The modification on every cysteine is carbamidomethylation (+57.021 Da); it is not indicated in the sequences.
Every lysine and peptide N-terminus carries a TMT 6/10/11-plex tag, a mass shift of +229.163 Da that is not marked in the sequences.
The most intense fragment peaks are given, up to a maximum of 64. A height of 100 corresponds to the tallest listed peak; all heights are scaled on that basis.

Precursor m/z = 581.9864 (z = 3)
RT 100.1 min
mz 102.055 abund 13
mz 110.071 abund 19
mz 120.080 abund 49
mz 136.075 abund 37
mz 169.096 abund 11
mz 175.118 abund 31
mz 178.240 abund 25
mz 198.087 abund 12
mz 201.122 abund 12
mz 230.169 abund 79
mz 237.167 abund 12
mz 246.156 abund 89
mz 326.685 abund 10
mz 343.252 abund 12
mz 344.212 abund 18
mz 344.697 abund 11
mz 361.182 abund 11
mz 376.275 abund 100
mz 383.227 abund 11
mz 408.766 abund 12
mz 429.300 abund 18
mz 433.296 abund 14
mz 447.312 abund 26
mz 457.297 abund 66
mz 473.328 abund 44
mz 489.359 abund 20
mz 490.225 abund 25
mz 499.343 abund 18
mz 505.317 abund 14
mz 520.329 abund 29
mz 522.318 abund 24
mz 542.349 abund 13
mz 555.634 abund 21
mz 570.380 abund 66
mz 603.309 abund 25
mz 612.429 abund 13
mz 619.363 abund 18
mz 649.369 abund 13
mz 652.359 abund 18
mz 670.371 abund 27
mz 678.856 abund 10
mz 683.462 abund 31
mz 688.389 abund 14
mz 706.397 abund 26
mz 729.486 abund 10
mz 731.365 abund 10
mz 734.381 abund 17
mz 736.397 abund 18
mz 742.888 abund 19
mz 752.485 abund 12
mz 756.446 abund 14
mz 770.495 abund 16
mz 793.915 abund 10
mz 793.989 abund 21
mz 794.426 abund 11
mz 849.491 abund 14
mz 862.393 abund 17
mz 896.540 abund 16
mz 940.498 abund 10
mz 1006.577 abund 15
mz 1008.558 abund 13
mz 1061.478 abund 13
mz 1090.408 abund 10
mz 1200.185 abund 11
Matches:
1) NILLSNEQLEN[+0.9840]AR - 0.99
Mods: deamidation on N11 | Source protein: Sideroflexin-1 (SFXN1, A0ABI7ZSE8) | Protein positions: 51-63 | Taxon: Felis catus | Measured neutral mass: 1742.937 Da
Annotation: 102.055 [Imm-E], 175.118 [y1], 230.169 [cleaved tag], 246.156 [y2], 344.212 [b1], 361.182 [y3], 429.300 [a2], 457.297 [b2], 490.225 [y4], 570.380 [b3], 603.309 [y5], 683.462 [b4], 731.365 [y6], 752.485 [b5-H2O], 770.495 [b5], 1061.478 [y9]

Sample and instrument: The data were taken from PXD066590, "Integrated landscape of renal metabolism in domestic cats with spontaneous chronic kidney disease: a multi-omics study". The sample derives from Felis catus. The sample: material: kidney cortex. Protease for the digest: trypsin. Source instrument: Orbitrap Fusion Lumos.